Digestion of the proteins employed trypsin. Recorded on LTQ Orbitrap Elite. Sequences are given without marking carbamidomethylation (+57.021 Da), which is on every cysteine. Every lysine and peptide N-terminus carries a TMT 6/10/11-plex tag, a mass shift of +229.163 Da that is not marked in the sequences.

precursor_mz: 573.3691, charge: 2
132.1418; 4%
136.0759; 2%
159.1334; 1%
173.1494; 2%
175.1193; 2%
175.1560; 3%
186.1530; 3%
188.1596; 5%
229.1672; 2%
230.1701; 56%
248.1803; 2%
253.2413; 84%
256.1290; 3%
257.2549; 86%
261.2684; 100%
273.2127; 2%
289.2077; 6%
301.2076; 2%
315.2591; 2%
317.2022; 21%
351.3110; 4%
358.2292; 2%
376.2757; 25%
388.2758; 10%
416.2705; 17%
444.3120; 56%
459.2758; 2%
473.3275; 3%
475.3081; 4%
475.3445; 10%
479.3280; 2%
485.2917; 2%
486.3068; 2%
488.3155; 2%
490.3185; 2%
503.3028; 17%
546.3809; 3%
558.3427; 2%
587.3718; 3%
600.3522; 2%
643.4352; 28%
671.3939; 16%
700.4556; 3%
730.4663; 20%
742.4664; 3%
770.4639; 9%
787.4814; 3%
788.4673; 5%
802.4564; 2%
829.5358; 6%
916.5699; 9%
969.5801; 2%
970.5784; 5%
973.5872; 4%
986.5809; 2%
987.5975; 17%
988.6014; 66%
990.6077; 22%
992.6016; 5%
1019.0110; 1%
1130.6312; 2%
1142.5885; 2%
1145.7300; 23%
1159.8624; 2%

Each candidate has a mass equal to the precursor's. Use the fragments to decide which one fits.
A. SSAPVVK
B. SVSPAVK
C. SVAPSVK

B, namely SVSPAVK.

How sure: secure
Assignments: {"cleaved tag": 230.1701, "y4": 643.4352, "y1": 376.2757, "precursor": 1145.7300, "b1": 317.2022, "y5": 730.4663, "b3": 503.3028, "b2": 416.2705, "b5": 671.3939, "a2": 388.2758, "y2": 475.3445, "b6": 770.4639, "a1": 289.2077, "y6": 829.5358, "a3": 475.3081, "y3": 546.3809, "SPA internal": 256.1290, "a6": 742.4664, "b4": 600.3522, "b3-H2O": 485.2917}